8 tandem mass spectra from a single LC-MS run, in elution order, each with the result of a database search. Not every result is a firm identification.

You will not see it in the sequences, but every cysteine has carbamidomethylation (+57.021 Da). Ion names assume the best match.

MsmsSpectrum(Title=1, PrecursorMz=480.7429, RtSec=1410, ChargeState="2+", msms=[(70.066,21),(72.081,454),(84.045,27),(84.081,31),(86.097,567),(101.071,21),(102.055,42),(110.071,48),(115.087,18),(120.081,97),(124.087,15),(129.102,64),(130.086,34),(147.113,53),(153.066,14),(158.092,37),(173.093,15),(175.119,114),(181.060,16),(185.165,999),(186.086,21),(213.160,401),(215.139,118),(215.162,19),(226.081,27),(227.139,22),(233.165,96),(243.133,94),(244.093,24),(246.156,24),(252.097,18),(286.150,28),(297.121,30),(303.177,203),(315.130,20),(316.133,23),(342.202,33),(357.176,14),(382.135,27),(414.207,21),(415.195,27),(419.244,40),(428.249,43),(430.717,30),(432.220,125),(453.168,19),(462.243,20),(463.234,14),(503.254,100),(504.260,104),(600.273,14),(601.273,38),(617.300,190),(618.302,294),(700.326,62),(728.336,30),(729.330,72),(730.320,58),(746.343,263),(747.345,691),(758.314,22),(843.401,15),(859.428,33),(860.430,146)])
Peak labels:
86.097: imm L/I
746.343: y6
303.177: y2
617.300: y5
432.220: y3
215.139: b2
175.119: y1
102.055: imm E
158.092: y1-NH3
859.428: y7
297.121: internal-EAN-H2O
728.336: y6-H2O
286.150: y2-NH3
84.045: imm E-H2O
415.195: y3-NH3
414.207: y3-H2O
101.071: imm Q
315.130: internal-EAN
600.273: y5-NH3
Top candidate: TLEANEQR
Conf.: about even, 45%
Could also be: TLEAENQR (less likely, 30%)
These differ by one swap of neighbours.

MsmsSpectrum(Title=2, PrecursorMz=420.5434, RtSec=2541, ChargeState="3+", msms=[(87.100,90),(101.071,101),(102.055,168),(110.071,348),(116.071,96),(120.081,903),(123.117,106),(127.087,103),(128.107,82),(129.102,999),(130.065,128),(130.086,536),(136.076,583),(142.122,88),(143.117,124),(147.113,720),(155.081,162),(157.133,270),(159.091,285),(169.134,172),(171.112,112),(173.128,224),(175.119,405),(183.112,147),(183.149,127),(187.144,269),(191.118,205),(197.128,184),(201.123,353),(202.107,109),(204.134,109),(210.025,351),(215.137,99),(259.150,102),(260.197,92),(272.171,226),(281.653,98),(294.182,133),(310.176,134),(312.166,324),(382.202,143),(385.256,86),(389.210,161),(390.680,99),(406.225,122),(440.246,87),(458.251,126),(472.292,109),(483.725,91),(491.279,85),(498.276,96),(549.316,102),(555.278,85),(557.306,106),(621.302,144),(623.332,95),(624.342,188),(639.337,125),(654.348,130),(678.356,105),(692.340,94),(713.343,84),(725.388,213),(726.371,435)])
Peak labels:
129.102: y1-H2O
120.081: imm F
147.113: y1
130.086: y1-NH3
201.123: a2
110.071: imm H
159.091: imm W
102.055: imm E
382.202: y8(3+)
294.182: y2
390.680: b6(2+)
483.725: b7(2+)
Top candidate: DIREHEWFK
Conf.: highly likely, 90%
Could also be: none
Chemical formula: C58H82N16O16 | Theoretical neutral mass: 1258.6095 Da | Explained intensity: 37%

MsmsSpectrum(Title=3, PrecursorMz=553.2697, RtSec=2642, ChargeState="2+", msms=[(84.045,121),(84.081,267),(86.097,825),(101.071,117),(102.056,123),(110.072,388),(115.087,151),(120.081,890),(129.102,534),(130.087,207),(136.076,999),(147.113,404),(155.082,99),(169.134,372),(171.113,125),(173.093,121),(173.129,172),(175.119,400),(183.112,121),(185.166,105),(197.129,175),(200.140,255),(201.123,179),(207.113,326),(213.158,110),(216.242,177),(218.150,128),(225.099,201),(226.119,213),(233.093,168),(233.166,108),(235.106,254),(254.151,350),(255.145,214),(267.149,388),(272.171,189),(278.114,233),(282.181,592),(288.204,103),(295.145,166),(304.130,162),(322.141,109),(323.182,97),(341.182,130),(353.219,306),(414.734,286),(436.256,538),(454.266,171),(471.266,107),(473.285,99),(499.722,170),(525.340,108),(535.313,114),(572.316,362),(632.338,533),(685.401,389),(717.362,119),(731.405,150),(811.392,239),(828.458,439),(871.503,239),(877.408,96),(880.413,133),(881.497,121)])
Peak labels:
136.076: imm Y
120.081: imm F
129.102: y1-H2O
147.113: y1
267.149: a2
84.081: imm K-NH3
811.392: y8
130.087: y1-NH3
295.145: b2
304.130: internal-TYG-H2O
84.045: imm Q-NH3
101.071: imm Q
322.141: internal-TYG
Top candidate: FFATYGSGQK
Conf.: about even, 60%
Could also be: none

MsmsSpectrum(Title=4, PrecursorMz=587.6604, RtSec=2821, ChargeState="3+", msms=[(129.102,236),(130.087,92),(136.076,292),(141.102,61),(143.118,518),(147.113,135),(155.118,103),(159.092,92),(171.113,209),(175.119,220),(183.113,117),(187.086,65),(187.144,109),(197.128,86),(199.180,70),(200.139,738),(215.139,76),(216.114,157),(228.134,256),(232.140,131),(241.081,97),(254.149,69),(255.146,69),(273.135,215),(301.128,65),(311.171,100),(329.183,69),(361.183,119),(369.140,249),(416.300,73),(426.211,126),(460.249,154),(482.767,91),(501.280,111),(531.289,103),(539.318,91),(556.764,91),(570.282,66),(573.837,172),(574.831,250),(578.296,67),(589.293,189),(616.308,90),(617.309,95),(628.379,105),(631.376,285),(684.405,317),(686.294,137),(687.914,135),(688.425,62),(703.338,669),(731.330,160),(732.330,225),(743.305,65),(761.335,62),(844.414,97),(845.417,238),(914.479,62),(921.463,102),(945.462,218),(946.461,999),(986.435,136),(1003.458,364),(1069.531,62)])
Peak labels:
684.405: y6
631.376: y12(2+)
574.831: y11(2+)
369.140: b3-H2O
175.119: y1
687.914: y13(2+)
241.081: b2-H2O
539.318: y10(2+)
Top candidate: EEQILAAGHKPGLLER
Conf.: highly likely, 90%
Could also be: none
Chemical formula: C77H129N23O24 | Theoretical neutral mass: 1759.9581 Da | Explained intensity: 15% | Protein match: 4-hydroxyphenylpyruvate dioxygenase-like protein (Hpdl, Q8K248)
Likely interfering peptide: NITLDDASAPR [z=2] - b2 228.134, b3 329.183, y5 501.280, y6 616.308, y7 731.330, y8 844.414, y9 945.462

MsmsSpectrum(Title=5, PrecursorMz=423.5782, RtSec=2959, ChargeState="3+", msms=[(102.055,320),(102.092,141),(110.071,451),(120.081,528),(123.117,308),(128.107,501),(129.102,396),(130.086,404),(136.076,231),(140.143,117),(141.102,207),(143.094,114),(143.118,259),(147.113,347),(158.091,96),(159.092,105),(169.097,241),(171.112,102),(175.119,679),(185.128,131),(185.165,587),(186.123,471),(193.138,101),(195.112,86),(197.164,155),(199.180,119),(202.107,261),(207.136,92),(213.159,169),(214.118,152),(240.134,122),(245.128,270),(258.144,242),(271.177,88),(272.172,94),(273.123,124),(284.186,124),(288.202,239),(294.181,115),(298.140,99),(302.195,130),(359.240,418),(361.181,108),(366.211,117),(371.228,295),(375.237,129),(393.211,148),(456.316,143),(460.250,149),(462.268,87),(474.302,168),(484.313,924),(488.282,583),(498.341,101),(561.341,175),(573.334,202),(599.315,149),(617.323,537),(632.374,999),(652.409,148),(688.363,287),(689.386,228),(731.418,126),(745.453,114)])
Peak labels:
484.313: b4
175.119: y1
488.282: y4
617.323: y5
359.240: y3
102.055: imm E
371.228: b3
688.363: y6
258.144: b2
288.202: y2
599.315: y5-H2O
393.211: y7(2+)
456.316: a4
240.134: b2-H2O
298.140: internal-PAE
158.091: y1-NH3
271.177: y2-NH3
Top candidate: KELIPAEEALR
Conf.: almost certain, 99%
Could also be: none
Chemical formula: C56H97N15O18 | Theoretical neutral mass: 1267.7136 Da | Explained intensity: 34% | Protein match: Plectin (Plec, Q9QXS1)

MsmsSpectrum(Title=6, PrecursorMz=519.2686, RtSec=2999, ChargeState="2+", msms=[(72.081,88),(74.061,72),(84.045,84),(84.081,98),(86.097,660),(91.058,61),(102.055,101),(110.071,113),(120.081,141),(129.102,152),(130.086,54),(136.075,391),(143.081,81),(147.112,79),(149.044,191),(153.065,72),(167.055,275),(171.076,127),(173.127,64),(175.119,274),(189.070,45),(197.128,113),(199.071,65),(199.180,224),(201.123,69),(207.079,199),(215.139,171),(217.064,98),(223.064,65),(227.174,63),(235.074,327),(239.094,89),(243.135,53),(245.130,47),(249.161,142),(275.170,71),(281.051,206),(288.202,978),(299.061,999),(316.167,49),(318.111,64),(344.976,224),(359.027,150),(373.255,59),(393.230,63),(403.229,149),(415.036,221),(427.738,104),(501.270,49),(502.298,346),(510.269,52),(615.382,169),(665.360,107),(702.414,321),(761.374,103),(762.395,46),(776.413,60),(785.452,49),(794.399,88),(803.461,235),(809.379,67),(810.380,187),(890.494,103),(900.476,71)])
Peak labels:
288.202: y2
86.097: imm L/I
502.298: y4
235.074: b2
702.414: y6
175.119: y1
803.461: y7
207.079: a2
615.382: y5
403.229: y3
171.076: b2-CH4SO
890.494: y8
217.064: b2-H2O
72.081: imm V
74.061: imm T
201.123: internal-SI
318.111: b3-H2O
173.127: internal-SI-CO
393.230: y7-H2O(2+)
785.452: y7-H2O
Top candidate: M[Oxidation]STSIVDLR
Conf.: almost certain, 99%
Could also be: none
Chemical formula: C42H76N12O16S | Theoretical neutral mass: 1036.5223 Da | Explained intensity: 43% | Protein match: Calcium-activated chloride channel regulator 1 (Clca1, Q9D7Z6)

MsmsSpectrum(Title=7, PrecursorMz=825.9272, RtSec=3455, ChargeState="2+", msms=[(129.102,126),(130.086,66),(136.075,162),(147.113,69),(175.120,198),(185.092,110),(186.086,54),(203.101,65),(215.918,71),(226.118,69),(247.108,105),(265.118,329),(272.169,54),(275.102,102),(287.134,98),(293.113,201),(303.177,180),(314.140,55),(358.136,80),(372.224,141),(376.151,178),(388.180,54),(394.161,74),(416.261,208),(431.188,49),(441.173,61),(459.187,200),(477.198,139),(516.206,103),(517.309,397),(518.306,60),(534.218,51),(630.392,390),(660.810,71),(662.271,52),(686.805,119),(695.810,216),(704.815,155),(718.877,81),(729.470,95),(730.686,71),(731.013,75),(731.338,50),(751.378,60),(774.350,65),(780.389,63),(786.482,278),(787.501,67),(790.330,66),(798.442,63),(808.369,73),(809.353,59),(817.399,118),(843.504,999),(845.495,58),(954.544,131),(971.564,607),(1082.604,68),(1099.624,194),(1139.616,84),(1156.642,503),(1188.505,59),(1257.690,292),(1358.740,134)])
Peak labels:
843.504: y8
971.564: y9
1156.642: y11
517.309: y4
630.392: y5
265.118: a2
1257.690: y12
786.482: y7
416.261: y3
293.113: b2
175.120: y1
1099.624: y10
303.177: y2
376.151: b3-H2O
136.075: imm Y
477.198: b4-H2O
1358.740: y13
954.544: y9-NH3
185.092: internal-TT-H2O
275.102: b2-H2O
287.134: internal-TGQ
1139.616: y11-NH3
394.161: b3
1082.604: y10-NH3
790.330: b7-H2O
203.101: internal-TT
388.180: internal-TTGQ
186.086: internal-GQ
662.271: b6-H2O
534.218: b5-H2O
Top candidate: EYTTGQQGGVLTLQR
Conf.: almost certain, 99%
Could also be: none
Chemical formula: C70H115N21O25 | Theoretical neutral mass: 1649.8373 Da | Explained intensity: 69% | Protein match: Meprin A subunit beta (Mep1b, Q61847)

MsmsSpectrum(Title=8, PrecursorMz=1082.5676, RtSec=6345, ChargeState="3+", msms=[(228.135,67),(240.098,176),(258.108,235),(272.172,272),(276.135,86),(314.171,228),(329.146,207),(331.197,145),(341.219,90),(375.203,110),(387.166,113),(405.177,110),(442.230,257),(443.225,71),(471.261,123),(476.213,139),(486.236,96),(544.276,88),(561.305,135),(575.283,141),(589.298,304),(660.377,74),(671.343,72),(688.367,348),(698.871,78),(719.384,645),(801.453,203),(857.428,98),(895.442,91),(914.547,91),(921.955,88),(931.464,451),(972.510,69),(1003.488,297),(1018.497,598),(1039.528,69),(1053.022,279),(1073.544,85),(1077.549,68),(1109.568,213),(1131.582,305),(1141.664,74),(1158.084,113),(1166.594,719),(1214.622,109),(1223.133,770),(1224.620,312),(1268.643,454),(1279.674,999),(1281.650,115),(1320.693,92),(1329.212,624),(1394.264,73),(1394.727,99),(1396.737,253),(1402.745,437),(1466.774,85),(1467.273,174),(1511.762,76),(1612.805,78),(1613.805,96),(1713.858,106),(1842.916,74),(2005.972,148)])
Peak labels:
1279.674: y22(2+)
1223.133: y21(2+)
1166.594: y20(2+)
719.384: y6
1329.212: y23(2+)
1018.497: y9
1268.643: y11
931.464: y8
1402.745: y24(2+)
688.367: b6
1131.582: y10
589.298: b5
1003.488: y17(2+)
1053.022: y18(2+)
272.172: y2
442.230: b4
1396.737: y12
258.108: internal-EQ
314.171: b3
1109.568: y19(2+)
329.146: internal-AEQ
801.453: b7
240.098: internal-EQ-H2O
1467.273: y25(2+) iso1
2005.972: y17
476.213: internal-AEQF
561.305: a5
387.166: internal-EQF-H2O
1158.084: y20-NH3(2+)
405.177: internal-EQF
375.203: internal-QFV
1214.622: y21-NH3(2+)
1713.858: y15
857.428: y15(2+)
1613.805: y14 iso1
1320.693: y23-NH3(2+)
914.547: b8
341.219: internal-LLN
921.955: y16(2+)
276.135: internal-QF
1466.774: y25(2+)
1612.805: y14
698.871: y12(2+)
1511.762: y13
1141.664: b10
660.377: a6
1842.916: y16
671.343: b6-NH3
228.135: internal-LN
Top candidate: LAEQFVLLNLVYETTDKHLSPDGQYVPR
Conf.: almost certain, 99%
Could also be: none
Chemical formula: C148H229N37O45 | Theoretical neutral mass: 3244.6768 Da | Explained intensity: 88% | Protein match: Anterior gradient protein 2 homolog (Agr2, O88312)

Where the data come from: The specimen is from Mus musculus. Sample details: strain: C57BL/6; material: jejunum enterocytes. Proteolysis: trypsin. Fragmented using HCD.